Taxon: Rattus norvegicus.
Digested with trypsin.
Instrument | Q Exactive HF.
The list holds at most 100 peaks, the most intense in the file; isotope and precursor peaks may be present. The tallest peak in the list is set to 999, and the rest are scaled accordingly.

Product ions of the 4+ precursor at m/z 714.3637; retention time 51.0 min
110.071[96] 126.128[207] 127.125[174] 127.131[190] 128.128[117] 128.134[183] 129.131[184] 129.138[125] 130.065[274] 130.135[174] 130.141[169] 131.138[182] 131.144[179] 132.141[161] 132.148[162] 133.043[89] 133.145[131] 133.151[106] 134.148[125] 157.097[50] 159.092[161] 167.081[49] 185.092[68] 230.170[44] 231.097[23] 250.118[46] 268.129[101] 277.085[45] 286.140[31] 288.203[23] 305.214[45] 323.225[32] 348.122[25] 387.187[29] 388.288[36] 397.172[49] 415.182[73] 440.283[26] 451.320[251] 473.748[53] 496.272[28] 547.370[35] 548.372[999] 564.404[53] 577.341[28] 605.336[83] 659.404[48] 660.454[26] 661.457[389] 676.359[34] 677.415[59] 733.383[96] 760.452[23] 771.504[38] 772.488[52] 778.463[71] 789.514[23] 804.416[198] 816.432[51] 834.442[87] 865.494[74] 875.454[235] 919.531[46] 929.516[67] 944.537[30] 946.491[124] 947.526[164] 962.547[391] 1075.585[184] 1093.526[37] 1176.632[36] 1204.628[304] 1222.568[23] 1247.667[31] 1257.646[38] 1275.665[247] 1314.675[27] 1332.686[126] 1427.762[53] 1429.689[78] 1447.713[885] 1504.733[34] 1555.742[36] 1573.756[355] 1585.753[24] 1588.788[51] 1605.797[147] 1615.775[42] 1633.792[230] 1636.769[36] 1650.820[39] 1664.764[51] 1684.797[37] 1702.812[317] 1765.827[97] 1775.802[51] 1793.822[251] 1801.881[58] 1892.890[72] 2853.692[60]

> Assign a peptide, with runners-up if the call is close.
[TMTpro]-HYQTIQEAGDWC[Carbamidomethyl]VPSTEPK[TMTpro]
Estimated probability: 0.99
Other contenders: none

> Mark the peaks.
110.071	Imm-H
126.128	reporter
127.125	reporter
127.131	reporter
128.128	reporter
128.134	reporter
129.131	reporter
129.138	reporter
130.135	reporter
130.141	reporter
131.138	reporter
131.144	reporter
132.141	reporter
132.148	reporter
133.043	Imm-C(cam)
133.145	reporter
133.151	reporter
134.148	reporter
157.097	PS-CO internal
159.092	Imm-W
167.081	PS-H2O internal
185.092	PS internal
231.097	TE internal
268.129	PST-H2O internal
286.140	PST internal
305.214	intact tag
415.182	PSTE internal
451.320	y1
548.372	y2
577.341	a2
605.336	b2
659.404	y3-H2O
677.415	y3
760.452	y4-H2O
778.463	y4
816.432	b4-H2O
834.442	b4
865.494	y5
919.531	a5
929.516	b5-H2O
944.537	y6-H2O
947.526	b5
962.547	y6
1075.585	b6
1176.632	a7
1204.628	b7
1247.667	a8
1257.646	b8-H2O
1275.665	b8
1314.675	b9-H2O
1332.686	b9
1429.689	b10-H2O
1447.713	b10
1504.733	y10-H2O
1605.797	a11
1615.775	b11-H2O
1633.792	b11
1650.820	y12
1765.827	a12
1775.802	b12-H2O
1793.822	b12
1892.890	b13

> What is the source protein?
[Pyruvate dehydrogenase (acetyl-transferring)] kinase isozyme 2, mitochondrial (Pdk2, Q64536), residues 381 to 399.

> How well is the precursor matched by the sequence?
The calculated value is m/z 714.3636, and the resulting error is +0.1 ppm.

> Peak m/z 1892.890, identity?
The annotation at m/z 1892.890 is b13, which stands for the first 13 residues (HYQTIQEAGDWCV), charge 1+.